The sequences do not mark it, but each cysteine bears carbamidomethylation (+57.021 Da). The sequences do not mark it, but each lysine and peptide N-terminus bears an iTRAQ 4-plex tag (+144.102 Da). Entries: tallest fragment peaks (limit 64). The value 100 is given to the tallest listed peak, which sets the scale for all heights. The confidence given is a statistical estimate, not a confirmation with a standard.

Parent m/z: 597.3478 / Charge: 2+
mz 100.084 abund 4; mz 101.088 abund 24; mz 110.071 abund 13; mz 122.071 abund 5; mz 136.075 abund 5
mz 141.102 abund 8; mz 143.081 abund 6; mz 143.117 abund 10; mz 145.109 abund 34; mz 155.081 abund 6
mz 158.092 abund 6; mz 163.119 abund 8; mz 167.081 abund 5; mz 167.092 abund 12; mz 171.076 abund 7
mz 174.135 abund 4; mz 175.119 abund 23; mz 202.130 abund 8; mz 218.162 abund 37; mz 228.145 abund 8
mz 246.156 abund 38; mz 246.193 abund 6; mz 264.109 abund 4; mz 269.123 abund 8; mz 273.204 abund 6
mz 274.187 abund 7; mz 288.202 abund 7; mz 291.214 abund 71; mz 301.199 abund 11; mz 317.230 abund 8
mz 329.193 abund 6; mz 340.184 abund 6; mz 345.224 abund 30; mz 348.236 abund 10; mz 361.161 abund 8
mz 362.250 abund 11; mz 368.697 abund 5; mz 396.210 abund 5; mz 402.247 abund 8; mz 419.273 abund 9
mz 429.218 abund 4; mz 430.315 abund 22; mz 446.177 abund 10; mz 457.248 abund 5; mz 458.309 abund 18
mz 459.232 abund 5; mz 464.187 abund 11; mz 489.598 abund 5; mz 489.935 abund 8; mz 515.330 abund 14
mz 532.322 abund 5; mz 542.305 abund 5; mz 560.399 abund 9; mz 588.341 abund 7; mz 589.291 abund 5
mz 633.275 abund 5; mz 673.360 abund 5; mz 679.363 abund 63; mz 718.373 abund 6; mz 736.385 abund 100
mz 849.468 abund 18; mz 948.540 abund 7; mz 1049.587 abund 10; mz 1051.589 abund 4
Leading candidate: TVIGPD[Dehydrated]GHK
Conf.: fairly confident, 85%
Precursor mass error: +0.2 ppm; Explained intensity: 61%; Backbone bonds with an ion: 5 of 8; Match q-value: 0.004; Protein's organism: Homo sapiens; Measured neutral mass: 1192.681 Da
Explained peaks:
mz 100.084 abund 4 none; mz 101.088 abund 24 none; mz 110.071 abund 13 imm H; mz 122.071 abund 5 none; mz 136.075 abund 5 none
mz 141.102 abund 8 none; mz 143.081 abund 6 none; mz 143.117 abund 10 none; mz 145.109 abund 34 cleaved tag; mz 155.081 abund 6 int. GP
mz 158.092 abund 6 none; mz 163.119 abund 8 none; mz 167.081 abund 5 none; mz 167.092 abund 12 none; mz 171.076 abund 7 none
mz 174.135 abund 4 none; mz 175.119 abund 23 none; mz 202.130 abund 8 none; mz 218.162 abund 37 a1; mz 228.145 abund 8 none
mz 246.156 abund 38 b1; mz 246.193 abund 6 none; mz 264.109 abund 4 none; mz 269.123 abund 8 none; mz 273.204 abund 6 y1-H2O
mz 274.187 abund 7 y1-NH3; mz 288.202 abund 7 none; mz 291.214 abund 71 y1; mz 301.199 abund 11 none; mz 317.230 abund 8 a2
mz 329.193 abund 6 none; mz 340.184 abund 6 y5(2+); mz 345.224 abund 30 b2; mz 348.236 abund 10 none; mz 361.161 abund 8 none
mz 362.250 abund 11 none; mz 368.697 abund 5 y6(2+); mz 396.210 abund 5 none; mz 402.247 abund 8 none; mz 419.273 abund 9 none
mz 429.218 abund 4 none; mz 430.315 abund 22 a3; mz 446.177 abund 10 none; mz 457.248 abund 5 none; mz 458.309 abund 18 b3
mz 459.232 abund 5 none; mz 464.187 abund 11 none; mz 489.598 abund 5 none; mz 489.935 abund 8 none; mz 515.330 abund 14 b4
mz 532.322 abund 5 none; mz 542.305 abund 5 none; mz 560.399 abund 9 none; mz 588.341 abund 7 prec-H2O(2+); mz 589.291 abund 5 none
mz 633.275 abund 5 none; mz 673.360 abund 5 none; mz 679.363 abund 63 y5; mz 718.373 abund 6 y6-H2O; mz 736.385 abund 100 y6
mz 849.468 abund 18 y7; mz 948.540 abund 7 y8; mz 1049.587 abund 10 none; mz 1051.589 abund 4 none

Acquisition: In terms of species, the sample is from Homo sapiens. Experimental condition: material: brain vessel tissue; groups in itraq mix: control and three intracranial aneurysm subgroups (pooled). enzyme=trypsin. Acquisition: HCD on LTQ Orbitrap.